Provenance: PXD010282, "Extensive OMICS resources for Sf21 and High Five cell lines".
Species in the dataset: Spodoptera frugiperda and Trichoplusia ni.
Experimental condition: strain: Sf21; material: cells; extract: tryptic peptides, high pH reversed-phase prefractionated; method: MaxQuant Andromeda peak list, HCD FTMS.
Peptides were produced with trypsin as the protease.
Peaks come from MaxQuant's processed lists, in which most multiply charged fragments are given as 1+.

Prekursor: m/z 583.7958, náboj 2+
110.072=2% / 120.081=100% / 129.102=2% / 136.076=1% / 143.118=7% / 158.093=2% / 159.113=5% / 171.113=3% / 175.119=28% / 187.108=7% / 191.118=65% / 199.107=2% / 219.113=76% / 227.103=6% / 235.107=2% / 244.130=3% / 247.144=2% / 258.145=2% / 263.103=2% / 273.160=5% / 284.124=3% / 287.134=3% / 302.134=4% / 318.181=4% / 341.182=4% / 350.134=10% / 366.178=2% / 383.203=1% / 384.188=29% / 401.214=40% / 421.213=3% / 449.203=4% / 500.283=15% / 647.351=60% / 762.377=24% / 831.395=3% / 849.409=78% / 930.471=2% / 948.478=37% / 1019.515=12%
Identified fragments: 120.081 (Imm-F); 849.409 (y7); 219.113 (b2); 191.118 (a2); 647.351 (y5); 401.214 (y3); 948.478 (y8); 384.188 (y3-NH3); 175.119 (y1); 762.377 (y6); 500.283 (y4); 1019.515 (y9); 350.134 (int(SDF)); 187.108 (int(VS)); 143.118 (int(AV-CO)); 227.103 (int(PE)); 159.113 (int(VS-CO)); 318.181 (b3); 449.203 (int(VSDF)); 302.134 (int(VSD)); 171.113 (int(AV)); 831.395 (y7-H2O); 284.124 (int(VSD-H2O)); 287.134 (y2-NH3); 930.471 (y8-H2O); 263.103 (int(DF)); 258.145 (int(AVS)); 235.107 (int(DF-CO)); 199.107 (int(PE-CO)); 158.093 (y1-NH3); 247.144 (int(FV)); 383.203 (y3-H2O)
Putative peptide: FAVSDFVPER
Estimated probability: 99%
Mods: none | Chemical formula: C54H79N13O16 | Calculated mass: 1165.5768 Da | Precursor error: +0.2 ppm | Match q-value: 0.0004 | Neutral mass: 1165.577 Da | Order not fixed by the main ion series: P8-E9